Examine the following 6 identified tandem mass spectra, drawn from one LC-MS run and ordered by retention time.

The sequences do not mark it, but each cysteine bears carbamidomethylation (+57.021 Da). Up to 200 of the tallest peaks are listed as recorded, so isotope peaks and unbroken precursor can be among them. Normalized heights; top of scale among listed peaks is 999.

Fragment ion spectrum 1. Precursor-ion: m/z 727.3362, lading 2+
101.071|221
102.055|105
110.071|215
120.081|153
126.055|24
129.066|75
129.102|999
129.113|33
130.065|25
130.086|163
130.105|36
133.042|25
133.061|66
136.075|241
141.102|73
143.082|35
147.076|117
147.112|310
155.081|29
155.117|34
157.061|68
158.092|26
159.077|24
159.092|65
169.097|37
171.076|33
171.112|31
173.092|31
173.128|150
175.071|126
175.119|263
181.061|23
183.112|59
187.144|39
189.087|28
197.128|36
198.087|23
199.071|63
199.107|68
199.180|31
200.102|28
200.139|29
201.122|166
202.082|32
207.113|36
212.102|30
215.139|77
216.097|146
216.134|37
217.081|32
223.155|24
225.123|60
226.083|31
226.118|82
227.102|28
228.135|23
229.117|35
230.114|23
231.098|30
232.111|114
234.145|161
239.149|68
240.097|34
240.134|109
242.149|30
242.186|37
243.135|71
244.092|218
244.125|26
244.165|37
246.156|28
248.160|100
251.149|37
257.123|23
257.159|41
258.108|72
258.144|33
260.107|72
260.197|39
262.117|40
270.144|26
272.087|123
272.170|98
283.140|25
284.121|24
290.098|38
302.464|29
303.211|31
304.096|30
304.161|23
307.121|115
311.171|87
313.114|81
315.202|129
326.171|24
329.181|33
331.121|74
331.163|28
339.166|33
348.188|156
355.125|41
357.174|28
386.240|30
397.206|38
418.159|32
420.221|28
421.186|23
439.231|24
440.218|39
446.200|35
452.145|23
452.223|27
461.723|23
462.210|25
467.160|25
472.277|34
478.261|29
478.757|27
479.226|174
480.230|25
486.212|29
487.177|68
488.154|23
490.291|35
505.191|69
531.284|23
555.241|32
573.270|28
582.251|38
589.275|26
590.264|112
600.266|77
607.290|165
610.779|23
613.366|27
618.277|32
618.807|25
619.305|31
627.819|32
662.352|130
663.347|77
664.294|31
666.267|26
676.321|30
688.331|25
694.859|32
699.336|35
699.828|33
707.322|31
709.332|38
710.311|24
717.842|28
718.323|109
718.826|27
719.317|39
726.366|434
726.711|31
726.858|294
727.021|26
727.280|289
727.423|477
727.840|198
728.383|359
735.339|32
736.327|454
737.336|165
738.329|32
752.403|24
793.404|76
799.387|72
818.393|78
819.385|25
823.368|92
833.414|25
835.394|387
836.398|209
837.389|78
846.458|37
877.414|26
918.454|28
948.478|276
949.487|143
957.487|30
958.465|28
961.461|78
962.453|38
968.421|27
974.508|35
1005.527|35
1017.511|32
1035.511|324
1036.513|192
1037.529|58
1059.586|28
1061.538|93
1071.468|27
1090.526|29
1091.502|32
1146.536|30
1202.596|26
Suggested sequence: SSDQSLVEQMNSK at M+1 - high
Ions assigned: 147.112 (y1 +K) | 234.145 (y2 +S) | 348.188 (y3 +N) | 479.226 (y4 +M) | 607.290 (y5 +Q) | 736.327 (y6 +E) | 835.394 (y7 +V) | 948.478 (y8 +L) | 1035.511 (y9 +S) | 175.071 (b2 +SS) | 290.098 (b3 +D) | 418.159 (b4 +Q) | 505.191 (b5 +S) | 618.277 (b6 +L) | 129.102 (y1-H2O) | 130.086 (y1-NH3) | 216.134 (y2-H2O) | 331.163 (y3-NH3) | 589.275 (y5-H2O) | 590.264 (y5-NH3) | 1017.511 (y9-H2O) | 1146.536 (y10-NH3) | 157.061 (b2-H2O) | 272.087 (b3-H2O) | 487.177 (b5-H2O) | 488.154 (b5-NH3) | 600.266 (b6-H2O) | 699.336 (b7-H2O) | 147.076 (a2) | 718.323 (precursor-NH3^2+) | 311.171 (int QSL-H2O) | 329.181 (int QSL) | 339.166 (int VEQ-H2O) | 357.174 (int VEQ) | 101.071 (Imm-Q) | 102.055 (Imm-E) | 480.230 (y4 isotope) | 718.826 (precursor-NH3^2+ isotope) | 737.336 (y6 isotope) | 836.398 (y7 isotope) | 949.487 (y8 isotope) | 1036.513 (y9 isotope)

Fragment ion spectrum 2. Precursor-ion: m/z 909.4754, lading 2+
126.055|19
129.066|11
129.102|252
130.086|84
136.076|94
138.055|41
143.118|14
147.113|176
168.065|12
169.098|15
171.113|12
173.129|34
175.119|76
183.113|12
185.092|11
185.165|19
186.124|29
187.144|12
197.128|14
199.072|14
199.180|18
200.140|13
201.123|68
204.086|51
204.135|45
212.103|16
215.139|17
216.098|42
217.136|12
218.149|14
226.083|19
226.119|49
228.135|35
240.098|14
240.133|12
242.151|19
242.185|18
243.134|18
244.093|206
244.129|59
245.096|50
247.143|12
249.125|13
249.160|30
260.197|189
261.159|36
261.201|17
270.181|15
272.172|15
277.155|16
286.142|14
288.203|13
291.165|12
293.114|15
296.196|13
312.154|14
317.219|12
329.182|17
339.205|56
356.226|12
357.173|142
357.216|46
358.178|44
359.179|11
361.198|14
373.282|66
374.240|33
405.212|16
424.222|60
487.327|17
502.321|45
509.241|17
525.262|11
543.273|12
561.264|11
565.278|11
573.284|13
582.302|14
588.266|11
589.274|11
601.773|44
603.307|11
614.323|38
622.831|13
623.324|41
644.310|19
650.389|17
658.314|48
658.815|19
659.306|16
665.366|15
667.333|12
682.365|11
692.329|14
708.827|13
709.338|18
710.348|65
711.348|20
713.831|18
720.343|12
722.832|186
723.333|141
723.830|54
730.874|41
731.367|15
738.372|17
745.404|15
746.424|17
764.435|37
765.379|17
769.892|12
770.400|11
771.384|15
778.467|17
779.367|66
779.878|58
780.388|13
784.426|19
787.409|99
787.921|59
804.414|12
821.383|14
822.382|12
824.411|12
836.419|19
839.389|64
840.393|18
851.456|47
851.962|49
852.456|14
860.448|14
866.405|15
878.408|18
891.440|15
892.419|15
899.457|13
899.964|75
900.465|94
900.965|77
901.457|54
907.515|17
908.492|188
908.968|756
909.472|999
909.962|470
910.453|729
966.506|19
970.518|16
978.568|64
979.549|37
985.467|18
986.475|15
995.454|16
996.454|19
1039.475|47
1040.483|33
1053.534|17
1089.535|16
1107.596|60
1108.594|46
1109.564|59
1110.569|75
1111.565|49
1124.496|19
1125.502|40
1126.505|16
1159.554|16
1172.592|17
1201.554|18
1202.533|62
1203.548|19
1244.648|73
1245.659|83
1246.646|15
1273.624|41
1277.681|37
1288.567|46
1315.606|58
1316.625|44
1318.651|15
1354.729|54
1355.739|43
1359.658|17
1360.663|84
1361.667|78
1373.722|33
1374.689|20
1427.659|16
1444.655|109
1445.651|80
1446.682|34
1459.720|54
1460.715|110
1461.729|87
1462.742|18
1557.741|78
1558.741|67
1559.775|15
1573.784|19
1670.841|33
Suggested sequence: DKLSEHEAEYLEILK at M+1 - high
Ions assigned: 147.113 (y1 +K) | 260.197 (y2 +L) | 373.282 (y3 +I) | 502.321 (y4 +E) | 778.467 (y6 +YL) | 907.515 (y7 +E) | 978.568 (y8 +A) | 1107.596 (y9 +E) | 1244.648 (y10 +H) | 622.831 (y10^2+) | 1460.715 (y12 +SE) | 730.874 (y12^2+) | 1573.784 (y13 +L) | 787.409 (y13^2+) | 851.456 (y14^2+ +K) | 244.129 (b2 +DK) | 357.216 (b3 +L) | 573.284 (b5 +SE) | 710.348 (b6 +H) | 839.389 (b7 +E) | 1039.475 (b9 +AE) | 1202.533 (b10 +Y) | 601.773 (b10^2+) | 1315.606 (b11 +L) | 658.314 (b11^2+) | 1444.655 (b12 +E) | 722.832 (b12^2+) | 1557.741 (b13 +I) | 779.367 (b13^2+) | 1670.841 (b14 +L) | 129.102 (y1-H2O) | 130.086 (y1-NH3) | 242.185 (y2-H2O) | 614.323 (y10-NH3^2+) | 226.119 (b2-H2O) | 339.205 (b3-H2O) | 692.329 (b6-H2O) | 821.383 (b7-H2O) | 892.419 (b8-H2O) | 1427.659 (b12-NH3) | 713.831 (b12-H2O^2+) | 899.964 (precursor-H2O^2+) | 900.465 (precursor-NH3^2+) | 908.968 (precursor^2+) | 173.129 (int LS-CO) | 183.113 (int LS-H2O) | 201.123 (int LS) | 215.139 (int LE-CO) | 243.134 (int LE) | 249.160 (int YL-CO) | 277.155 (int YL) | 293.114 (int EY) | 136.076 (Imm-Y) | 261.201 (y2 isotope) | 658.815 (b11^2+ isotope) | 711.348 (b6 isotope) | 723.333 (b12^2+ isotope) | 723.830 (b12^2+ 2nd isotope) | 822.382 (b7-H2O isotope) | 840.393 (b7 isotope) | 851.962 (y14^2+ isotope) | 852.456 (y14^2+ 2nd isotope) | 900.965 (precursor-NH3^2+ isotope) | 909.472 (precursor^2+ isotope) | 1040.483 (b9 isotope) | 1108.594 (y9 isotope) | 1245.659 (y10 isotope) | 1445.651 (b12 isotope) | 1461.729 (y12 isotope) | 1462.742 (y12 2nd isotope) | 1558.741 (b13 isotope)

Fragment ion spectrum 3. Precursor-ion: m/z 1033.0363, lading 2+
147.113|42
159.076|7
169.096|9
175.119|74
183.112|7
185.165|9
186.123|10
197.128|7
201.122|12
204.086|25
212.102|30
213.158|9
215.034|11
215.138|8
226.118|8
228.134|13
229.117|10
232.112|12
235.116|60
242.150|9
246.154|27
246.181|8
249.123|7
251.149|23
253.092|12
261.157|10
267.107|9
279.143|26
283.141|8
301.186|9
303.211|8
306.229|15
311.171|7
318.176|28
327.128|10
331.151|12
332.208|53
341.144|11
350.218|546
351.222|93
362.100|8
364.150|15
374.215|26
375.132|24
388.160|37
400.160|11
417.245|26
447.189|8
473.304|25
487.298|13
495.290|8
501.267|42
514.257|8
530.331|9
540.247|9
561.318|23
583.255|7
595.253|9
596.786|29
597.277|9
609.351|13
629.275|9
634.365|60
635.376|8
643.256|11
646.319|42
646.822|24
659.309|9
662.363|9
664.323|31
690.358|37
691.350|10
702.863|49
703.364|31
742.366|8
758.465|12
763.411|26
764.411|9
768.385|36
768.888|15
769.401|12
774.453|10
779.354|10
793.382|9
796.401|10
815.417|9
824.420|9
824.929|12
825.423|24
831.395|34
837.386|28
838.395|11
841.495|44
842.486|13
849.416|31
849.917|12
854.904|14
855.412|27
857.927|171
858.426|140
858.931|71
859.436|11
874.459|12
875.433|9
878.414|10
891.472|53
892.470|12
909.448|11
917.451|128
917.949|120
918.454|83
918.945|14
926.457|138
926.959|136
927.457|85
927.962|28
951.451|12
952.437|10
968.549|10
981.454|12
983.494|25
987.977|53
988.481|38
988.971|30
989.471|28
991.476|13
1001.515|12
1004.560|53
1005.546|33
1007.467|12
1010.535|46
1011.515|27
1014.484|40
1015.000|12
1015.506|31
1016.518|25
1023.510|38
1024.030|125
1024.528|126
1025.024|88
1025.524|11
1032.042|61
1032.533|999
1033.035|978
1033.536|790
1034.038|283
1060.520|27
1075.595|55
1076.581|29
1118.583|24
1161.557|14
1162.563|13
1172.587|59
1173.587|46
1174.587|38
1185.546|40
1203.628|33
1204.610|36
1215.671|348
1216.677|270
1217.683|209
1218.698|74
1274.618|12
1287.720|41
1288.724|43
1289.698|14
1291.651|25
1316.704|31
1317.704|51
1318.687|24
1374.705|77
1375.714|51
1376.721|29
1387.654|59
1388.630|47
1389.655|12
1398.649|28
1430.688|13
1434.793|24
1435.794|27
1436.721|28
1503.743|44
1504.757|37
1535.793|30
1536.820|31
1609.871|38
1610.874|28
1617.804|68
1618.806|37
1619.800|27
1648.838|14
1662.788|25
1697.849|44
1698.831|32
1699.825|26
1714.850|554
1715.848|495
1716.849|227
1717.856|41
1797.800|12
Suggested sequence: VLHPNEGNQALQEFLQAR at M+1 - high
Ions assigned: 175.119 (y1 +R) | 246.154 (y2 +A) | 374.215 (y3 +Q) | 487.298 (y4 +L) | 634.365 (y5 +F) | 763.411 (y6 +E) | 891.472 (y7 +Q) | 1004.560 (y8 +L) | 1075.595 (y9 +A) | 1203.628 (y10 +Q) | 1317.704 (y11 +N) | 1374.705 (y12 +G) | 1503.743 (y13 +E) | 1617.804 (y14 +N) | 1714.850 (y15 +P) | 857.927 (y15^2+) | 926.457 (y16^2+ +H) | 213.158 (b2 +VL) | 350.218 (b3 +H) | 561.318 (b5 +PN) | 690.358 (b6 +E) | 1060.520 (b10) | 1430.688 (b13 +LQE) | 874.459 (y7-NH3) | 1697.849 (y15-NH3) | 849.416 (y15-NH3^2+) | 917.451 (y16-H2O^2+) | 332.208 (b3-H2O) | 185.165 (a2) | 662.363 (a6) | 1023.510 (precursor-H2O^2+) | 1024.030 (precursor-NH3^2+) | 1032.533 (precursor^2+) | 212.102 (int PN) | 242.150 (int LQ) | 251.149 (int LH) | 341.144 (int PNE) | 351.222 (b3 isotope) | 764.411 (y6 isotope) | 849.917 (y15-NH3^2+ isotope) | 858.426 (y15^2+ isotope) | 858.931 (y15^2+ 2nd isotope) | 859.436 (y15^2+ 3rd isotope) | 892.470 (y7 isotope) | 917.949 (y16-H2O^2+ isotope) | 918.454 (y16-H2O^2+ 2nd isotope) | 926.959 (y16^2+ isotope) | 927.457 (y16^2+ 2nd isotope) | 927.962 (y16^2+ 3rd isotope) | 1024.528 (precursor-NH3^2+ isotope) | 1025.024 (precursor-NH3^2+ 2nd isotope) | 1025.524 (precursor-NH3^2+ 3rd isotope) | 1033.035 (precursor^2+ isotope) | 1033.536 (precursor^2+ 2nd isotope) | 1034.038 (precursor^2+ 3rd isotope) | 1375.714 (y12 isotope) | 1376.721 (y12 2nd isotope) | 1504.757 (y13 isotope) | 1618.806 (y14 isotope) | 1619.800 (y14 2nd isotope) | 1715.848 (y15 isotope) | 1716.849 (y15 2nd isotope) | 1717.856 (y15 3rd isotope)

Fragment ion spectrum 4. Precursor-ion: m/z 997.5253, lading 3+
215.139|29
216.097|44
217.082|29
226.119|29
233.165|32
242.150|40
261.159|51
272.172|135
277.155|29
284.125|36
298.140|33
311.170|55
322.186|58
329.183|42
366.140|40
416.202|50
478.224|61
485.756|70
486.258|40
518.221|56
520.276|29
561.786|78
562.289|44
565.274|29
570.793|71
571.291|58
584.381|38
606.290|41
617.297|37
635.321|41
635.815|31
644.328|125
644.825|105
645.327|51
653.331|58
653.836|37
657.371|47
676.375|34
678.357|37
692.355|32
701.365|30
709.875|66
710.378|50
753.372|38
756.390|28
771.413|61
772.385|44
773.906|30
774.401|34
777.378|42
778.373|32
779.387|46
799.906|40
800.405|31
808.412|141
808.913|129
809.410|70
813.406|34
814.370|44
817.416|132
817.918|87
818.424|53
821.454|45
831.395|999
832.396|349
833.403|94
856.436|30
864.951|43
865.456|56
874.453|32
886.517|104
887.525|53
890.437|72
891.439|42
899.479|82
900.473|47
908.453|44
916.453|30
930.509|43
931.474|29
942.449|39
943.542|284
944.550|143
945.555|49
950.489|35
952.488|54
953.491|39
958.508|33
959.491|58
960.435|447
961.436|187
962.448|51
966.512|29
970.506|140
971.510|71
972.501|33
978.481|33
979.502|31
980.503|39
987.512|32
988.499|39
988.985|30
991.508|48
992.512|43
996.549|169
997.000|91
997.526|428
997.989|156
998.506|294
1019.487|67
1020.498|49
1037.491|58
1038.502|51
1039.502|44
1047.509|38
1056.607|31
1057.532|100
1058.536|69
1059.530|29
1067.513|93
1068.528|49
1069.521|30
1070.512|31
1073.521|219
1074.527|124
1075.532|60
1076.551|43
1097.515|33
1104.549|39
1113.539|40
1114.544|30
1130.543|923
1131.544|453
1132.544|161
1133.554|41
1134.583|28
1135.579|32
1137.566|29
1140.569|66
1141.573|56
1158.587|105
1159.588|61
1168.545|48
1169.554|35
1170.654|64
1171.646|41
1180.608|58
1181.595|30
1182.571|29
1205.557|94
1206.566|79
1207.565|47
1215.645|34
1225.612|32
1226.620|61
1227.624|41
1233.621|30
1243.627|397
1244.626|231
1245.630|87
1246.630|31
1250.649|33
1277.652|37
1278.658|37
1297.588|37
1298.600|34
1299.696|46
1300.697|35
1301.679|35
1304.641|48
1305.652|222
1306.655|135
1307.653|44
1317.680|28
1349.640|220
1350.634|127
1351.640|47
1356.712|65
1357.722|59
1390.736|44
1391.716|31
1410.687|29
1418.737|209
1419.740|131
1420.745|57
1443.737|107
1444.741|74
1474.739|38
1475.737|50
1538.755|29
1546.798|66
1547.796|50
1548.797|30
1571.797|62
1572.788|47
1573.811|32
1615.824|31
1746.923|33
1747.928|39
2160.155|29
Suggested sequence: RLTSQANQASTFIQSLLGLEPQQSSER at M+1 - high
Ions assigned: 478.224 (y4) | 606.290 (y5 +Q) | 831.395 (y7 +PQ) | 416.202 (y7^2+) | 960.435 (y8 +E) | 1073.521 (y9 +L) | 1130.543 (y10 +G) | 1243.627 (y11 +L) | 1356.712 (y12 +L) | 1443.737 (y13 +S) | 1571.797 (y14 +Q) | 657.371 (b6) | 329.183 (b6^2+) | 771.413 (b7 +N) | 899.479 (b8 +Q) | 970.506 (b9 +A) | 485.756 (b9^2+) | 1057.532 (b10 +S) | 1158.587 (b11 +T) | 1305.652 (b12 +F) | 653.331 (b12^2+) | 1418.737 (b13 +I) | 709.875 (b13^2+) | 1546.798 (b14 +Q) | 773.906 (b14^2+) | 817.416 (b15^2+ +S) | 1746.923 (b16 +L) | 930.509 (b17^2+ +L) | 814.370 (y7-NH3) | 1225.612 (y11-H2O) | 952.488 (b9-H2O) | 520.276 (b10-H2O^2+) | 1140.569 (b11-H2O) | 570.793 (b11-H2O^2+) | 644.328 (b12-H2O^2+) | 701.365 (b13-NH3^2+) | 1615.824 (b15-H2O) | 808.412 (b15-H2O^2+) | 864.951 (b16-H2O^2+) | 865.456 (b16-NH3^2+) | 950.489 (b18-NH3^2+) | 1277.652 (a12) | 1390.736 (a13) | 991.508 (precursor-NH3^3+) | 215.139 (int LT) | 216.097 (int SQ) | 217.082 (int SE) | 226.119 (int PQ) | 233.165 (int FI-CO) | 242.150 (int IQ) | 261.159 (int FI) | 486.258 (b9^2+ isotope) | 571.291 (b11-H2O^2+ isotope) | 644.825 (b12-H2O^2+ isotope) | 645.327 (b12-H2O^2+ 2nd isotope) | 653.836 (b12^2+ isotope) | 710.378 (b13^2+ isotope) | 774.401 (b14^2+ isotope) | 808.913 (b15-H2O^2+ isotope) | 809.410 (b15-H2O^2+ 2nd isotope) | 817.918 (b15^2+ isotope) | 818.424 (b15^2+ 2nd isotope) | 832.396 (y7 isotope) | 833.403 (y7 2nd isotope) | 953.491 (b9-H2O isotope) | 961.436 (y8 isotope) | 971.510 (b9 isotope) | 1058.536 (b10 isotope) | 1059.530 (b10 2nd isotope) | 1074.527 (y9 isotope) | 1075.532 (y9 2nd isotope) | 1131.544 (y10 isotope) | 1132.544 (y10 2nd isotope) | 1133.554 (y10 3rd isotope) | 1141.573 (b11-H2O isotope) | 1159.588 (b11 isotope) | 1226.620 (y11-H2O isotope) | 1227.624 (y11-H2O 2nd isotope) | 1244.626 (y11 isotope) | 1245.630 (y11 2nd isotope) | 1246.630 (y11 3rd isotope) | 1278.658 (a12 isotope) | 1306.655 (b12 isotope) | 1307.653 (b12 2nd isotope) | 1357.722 (y12 isotope) | 1419.740 (b13 isotope) | 1420.745 (b13 2nd isotope) | 1444.741 (y13 isotope) | 1547.796 (b14 isotope) | 1548.797 (b14 2nd isotope) | 1572.788 (y14 isotope) | 1747.928 (b16 isotope)

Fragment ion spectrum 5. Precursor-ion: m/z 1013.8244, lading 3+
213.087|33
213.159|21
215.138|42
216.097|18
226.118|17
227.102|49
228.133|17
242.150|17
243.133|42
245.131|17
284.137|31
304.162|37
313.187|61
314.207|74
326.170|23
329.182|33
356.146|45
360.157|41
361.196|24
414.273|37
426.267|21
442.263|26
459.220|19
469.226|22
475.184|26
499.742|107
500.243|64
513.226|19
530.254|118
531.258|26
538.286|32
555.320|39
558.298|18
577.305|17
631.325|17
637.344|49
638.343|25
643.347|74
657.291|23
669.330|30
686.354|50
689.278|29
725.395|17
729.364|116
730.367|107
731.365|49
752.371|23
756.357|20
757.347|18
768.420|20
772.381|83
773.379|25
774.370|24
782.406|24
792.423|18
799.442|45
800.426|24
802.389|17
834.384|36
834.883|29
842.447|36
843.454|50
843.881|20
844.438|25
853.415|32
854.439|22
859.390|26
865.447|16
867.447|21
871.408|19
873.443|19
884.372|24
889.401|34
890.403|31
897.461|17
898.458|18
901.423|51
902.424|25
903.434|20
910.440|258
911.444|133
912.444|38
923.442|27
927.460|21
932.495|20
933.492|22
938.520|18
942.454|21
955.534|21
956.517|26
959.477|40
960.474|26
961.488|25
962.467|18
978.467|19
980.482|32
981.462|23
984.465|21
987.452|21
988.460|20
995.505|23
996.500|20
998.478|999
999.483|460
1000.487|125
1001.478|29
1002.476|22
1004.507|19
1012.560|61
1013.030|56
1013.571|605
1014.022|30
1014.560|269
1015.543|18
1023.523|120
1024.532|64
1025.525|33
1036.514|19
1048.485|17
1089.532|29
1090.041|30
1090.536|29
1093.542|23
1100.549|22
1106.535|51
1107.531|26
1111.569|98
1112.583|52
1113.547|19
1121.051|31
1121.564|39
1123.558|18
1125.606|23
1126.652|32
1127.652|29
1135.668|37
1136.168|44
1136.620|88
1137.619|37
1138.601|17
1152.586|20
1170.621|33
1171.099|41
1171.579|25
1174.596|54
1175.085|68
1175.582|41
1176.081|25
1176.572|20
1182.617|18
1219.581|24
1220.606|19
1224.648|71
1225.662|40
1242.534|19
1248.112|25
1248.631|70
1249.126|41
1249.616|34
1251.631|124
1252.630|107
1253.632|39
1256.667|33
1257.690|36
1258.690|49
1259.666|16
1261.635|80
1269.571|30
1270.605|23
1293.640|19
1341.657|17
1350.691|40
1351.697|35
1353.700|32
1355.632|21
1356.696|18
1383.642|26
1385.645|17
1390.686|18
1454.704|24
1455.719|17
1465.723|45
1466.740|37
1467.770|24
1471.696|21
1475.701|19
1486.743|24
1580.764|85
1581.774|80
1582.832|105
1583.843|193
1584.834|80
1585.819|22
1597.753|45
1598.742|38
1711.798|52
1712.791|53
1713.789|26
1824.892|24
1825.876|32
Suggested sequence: QAILEMLCFYNSNTELIPEELPEER at M+1 - fairly high
Ions assigned: 304.162 (y2 +ER) | 530.254 (y4 +PE) | 643.347 (y5 +L) | 772.381 (y6 +E) | 901.423 (y7 +E) | 998.478 (y8 +P) | 499.742 (y8^2+) | 1111.569 (y9 +I) | 1224.648 (y10 +L) | 1353.700 (y11 +E) | 313.187 (b3 +QAI) | 426.267 (b4 +L) | 555.320 (b5 +E) | 686.354 (b6 +M) | 799.442 (b7 +L) | 959.477 (b8 +C) | 1106.535 (b9 +F) | 1383.642 (b11 +YN) | 513.226 (y4-NH3) | 980.482 (y8-H2O) | 981.462 (y8-NH3) | 1093.542 (y9-H2O) | 538.286 (b5-NH3) | 669.330 (b6-NH3) | 782.406 (b7-NH3) | 942.454 (b8-NH3) | 1089.532 (b9-NH3) | 356.146 (int PEE) | 469.226 (int IPEE) | 500.243 (y8^2+ isotope) | 531.258 (y4 isotope) | 773.379 (y6 isotope) | 902.424 (y7 isotope) | 903.434 (y7 2nd isotope) | 960.474 (b8 isotope) | 999.483 (y8 isotope) | 1000.487 (y8 2nd isotope) | 1090.536 (b9-NH3 isotope) | 1107.531 (b9 isotope) | 1225.662 (y10 isotope)

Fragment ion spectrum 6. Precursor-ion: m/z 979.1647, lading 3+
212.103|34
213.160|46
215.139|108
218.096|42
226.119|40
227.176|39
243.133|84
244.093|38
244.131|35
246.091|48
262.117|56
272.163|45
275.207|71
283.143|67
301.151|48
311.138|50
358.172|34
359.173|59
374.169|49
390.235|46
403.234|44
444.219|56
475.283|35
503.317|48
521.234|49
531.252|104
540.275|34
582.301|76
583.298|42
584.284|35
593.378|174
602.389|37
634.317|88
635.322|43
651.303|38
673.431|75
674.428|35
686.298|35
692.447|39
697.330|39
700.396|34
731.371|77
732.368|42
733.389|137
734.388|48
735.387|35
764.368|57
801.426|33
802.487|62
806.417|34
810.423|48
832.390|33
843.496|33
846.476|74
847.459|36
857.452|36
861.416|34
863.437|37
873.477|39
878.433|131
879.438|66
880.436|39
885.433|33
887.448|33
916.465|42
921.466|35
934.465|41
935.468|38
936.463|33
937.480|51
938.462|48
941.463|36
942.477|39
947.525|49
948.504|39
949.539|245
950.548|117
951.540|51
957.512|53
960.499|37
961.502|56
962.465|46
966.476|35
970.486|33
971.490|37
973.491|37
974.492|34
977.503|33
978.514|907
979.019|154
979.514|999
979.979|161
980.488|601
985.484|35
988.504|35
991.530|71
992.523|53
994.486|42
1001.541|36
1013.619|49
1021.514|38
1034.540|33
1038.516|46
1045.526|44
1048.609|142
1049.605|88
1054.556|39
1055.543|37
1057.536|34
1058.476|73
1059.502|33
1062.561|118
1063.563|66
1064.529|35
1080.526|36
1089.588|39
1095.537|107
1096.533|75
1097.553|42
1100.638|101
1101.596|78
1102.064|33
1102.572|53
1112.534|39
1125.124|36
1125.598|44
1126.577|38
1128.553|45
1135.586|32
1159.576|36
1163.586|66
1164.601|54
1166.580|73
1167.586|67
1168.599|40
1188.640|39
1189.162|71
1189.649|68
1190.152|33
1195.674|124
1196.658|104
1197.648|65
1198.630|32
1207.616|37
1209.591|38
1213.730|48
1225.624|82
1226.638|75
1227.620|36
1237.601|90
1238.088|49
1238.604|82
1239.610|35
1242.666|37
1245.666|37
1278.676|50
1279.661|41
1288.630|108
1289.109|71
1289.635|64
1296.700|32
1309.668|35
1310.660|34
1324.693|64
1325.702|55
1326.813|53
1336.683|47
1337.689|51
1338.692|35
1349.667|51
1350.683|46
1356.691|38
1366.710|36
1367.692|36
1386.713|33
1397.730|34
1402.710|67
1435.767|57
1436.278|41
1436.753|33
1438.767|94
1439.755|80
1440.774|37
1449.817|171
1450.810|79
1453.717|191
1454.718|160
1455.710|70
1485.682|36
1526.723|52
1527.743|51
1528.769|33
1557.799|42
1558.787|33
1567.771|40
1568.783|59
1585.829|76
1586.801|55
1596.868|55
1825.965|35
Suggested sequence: GDKGYLVLTSEWFNEFVFEAVIDKK at M+1 - fairly high
Ions assigned: 275.207 (y2 +KK) | 390.235 (y3 +D) | 503.317 (y4 +I) | 602.389 (y5 +V) | 673.431 (y6 +A) | 949.539 (y8 +FE) | 1048.609 (y9 +V) | 1195.674 (y10 +F) | 1324.693 (y11 +E) | 1438.767 (y12 +N) | 1585.829 (y13 +F) | 994.486 (y16^2+ +SEW) | 1207.616 (y20^2+) | 301.151 (b3 +GDK) | 358.172 (b4 +G) | 521.234 (b5 +Y) | 634.317 (b6 +L) | 733.389 (b7 +V) | 846.476 (b8 +L) | 947.525 (b9 +T) | 1034.540 (b10 +S) | 1163.586 (b11 +E) | 582.301 (b11^2+) | 1349.667 (b12 +W) | 1568.783 (y13-NH3) | 942.477 (y15-NH3^2+) | 985.484 (y16-H2O^2+) | 1198.630 (y20-H2O^2+) | 283.143 (b3-H2O) | 861.416 (b15-H2O^2+) | 635.322 (b6 isotope) | 734.388 (b7 isotope) | 735.387 (b7 2nd isotope) | 950.548 (y8 isotope) | 1049.605 (y9 isotope) | 1325.702 (y11 isotope)

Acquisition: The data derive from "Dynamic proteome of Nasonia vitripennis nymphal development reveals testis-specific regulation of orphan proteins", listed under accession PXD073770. Sample from Nasonia vitripennis. Enzyme: trypsin. The data come from Q Exactive HF.